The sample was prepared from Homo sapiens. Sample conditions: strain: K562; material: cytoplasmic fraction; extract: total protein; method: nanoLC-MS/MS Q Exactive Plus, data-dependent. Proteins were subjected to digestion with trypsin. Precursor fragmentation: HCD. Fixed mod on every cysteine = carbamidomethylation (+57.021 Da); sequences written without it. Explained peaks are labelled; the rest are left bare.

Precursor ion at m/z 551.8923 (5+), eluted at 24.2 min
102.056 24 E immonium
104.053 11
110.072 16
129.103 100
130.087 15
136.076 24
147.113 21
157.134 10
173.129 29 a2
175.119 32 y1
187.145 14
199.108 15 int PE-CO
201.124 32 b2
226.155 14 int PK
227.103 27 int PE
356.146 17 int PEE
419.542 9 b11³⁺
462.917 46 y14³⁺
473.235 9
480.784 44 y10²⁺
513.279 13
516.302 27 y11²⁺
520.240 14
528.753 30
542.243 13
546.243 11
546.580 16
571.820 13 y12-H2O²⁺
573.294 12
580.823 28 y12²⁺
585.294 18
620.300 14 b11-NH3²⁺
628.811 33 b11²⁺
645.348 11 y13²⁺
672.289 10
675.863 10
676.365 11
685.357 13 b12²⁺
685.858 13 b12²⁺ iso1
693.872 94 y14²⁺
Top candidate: LSPKDSEKENQIPEEAGSSGLGKAKR
Certainty: probable
Lower-ranked matches: none
Matched intensity: 59%; Neutral mass: 2754.425 Da